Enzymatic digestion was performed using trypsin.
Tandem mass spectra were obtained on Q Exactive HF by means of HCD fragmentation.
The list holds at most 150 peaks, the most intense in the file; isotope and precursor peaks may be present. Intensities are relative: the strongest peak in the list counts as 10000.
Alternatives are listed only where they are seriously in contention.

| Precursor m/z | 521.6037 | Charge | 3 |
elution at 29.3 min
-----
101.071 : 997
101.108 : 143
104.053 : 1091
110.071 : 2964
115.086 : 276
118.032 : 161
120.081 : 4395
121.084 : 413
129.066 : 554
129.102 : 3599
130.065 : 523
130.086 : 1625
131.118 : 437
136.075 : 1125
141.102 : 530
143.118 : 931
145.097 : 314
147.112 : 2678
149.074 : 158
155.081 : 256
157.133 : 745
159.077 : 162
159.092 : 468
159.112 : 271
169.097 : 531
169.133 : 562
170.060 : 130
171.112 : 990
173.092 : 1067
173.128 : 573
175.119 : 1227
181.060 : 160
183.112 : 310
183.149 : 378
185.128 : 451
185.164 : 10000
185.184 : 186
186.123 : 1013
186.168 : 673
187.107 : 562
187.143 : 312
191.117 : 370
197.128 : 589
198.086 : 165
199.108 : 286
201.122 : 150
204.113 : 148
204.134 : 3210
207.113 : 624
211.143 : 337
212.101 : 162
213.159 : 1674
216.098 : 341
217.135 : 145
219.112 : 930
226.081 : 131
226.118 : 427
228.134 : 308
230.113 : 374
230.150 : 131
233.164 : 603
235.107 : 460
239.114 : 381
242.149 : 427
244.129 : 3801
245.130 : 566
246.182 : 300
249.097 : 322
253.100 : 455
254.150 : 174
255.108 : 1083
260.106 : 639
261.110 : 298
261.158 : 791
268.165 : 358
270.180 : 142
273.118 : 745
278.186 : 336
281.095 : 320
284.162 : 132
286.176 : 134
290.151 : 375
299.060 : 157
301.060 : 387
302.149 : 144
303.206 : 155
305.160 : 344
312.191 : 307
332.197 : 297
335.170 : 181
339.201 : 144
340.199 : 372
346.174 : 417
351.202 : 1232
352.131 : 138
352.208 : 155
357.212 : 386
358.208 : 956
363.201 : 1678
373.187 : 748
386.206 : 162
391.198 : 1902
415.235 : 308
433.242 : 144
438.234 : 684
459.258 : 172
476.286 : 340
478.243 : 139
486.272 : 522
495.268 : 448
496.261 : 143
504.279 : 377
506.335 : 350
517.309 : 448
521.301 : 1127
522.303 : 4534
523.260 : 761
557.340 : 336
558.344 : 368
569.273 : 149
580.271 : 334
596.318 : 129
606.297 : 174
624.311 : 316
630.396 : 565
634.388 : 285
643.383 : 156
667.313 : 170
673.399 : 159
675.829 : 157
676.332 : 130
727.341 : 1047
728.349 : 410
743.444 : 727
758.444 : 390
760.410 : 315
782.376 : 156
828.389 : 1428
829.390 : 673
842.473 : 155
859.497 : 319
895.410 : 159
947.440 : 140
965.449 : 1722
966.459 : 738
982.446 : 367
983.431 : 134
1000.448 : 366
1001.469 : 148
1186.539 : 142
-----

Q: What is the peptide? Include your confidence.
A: VIGASGIHTGTMSFGK
Conf.: firm, 99%

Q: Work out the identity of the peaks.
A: {"147.112": "y1", "204.134": "y2", "351.202": "y3", "438.234": "y4", "569.273": "y5", "727.341": "y7", "828.389": "y8", "965.449": "y9", "675.829": "y14(2+)", "213.159": "b2", "270.180": "b3", "129.102": "y1-H2O", "130.086": "y1-NH3", "186.123": "y2-H2O", "187.107": "y2-NH3", "947.440": "y9-H2O", "667.313": "y14-NH3(2+)", "185.164": "a2", "101.071": "int(GA-CO)", "129.066": "int(GA)", "143.118": "int(IG-CO)", "159.077": "int(AS)", "171.112": "int(IG)", "198.086": "int(GAS-H2O)", "207.113": "int(SF-CO)", "216.098": "int(GAS)", "235.107": "int(SF)", "239.114": "int(HT)", "242.149": "int(IGA)", "273.118": "int(GASG)", "101.108": "imm. K", "104.053": "imm. M", "110.071": "imm. H", "120.081": "imm. F", "121.084": "imm. F 13C", "186.168": "a2 13C", "352.208": "y3 13C", "676.332": "y14(2+) 13C", "728.349": "y7 13C", "829.390": "y8 13C", "966.459": "y9 13C"}

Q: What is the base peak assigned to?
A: m/z 185.164 is identified as a2, representing the first 2 residues (VI), charge 1+, minus CO.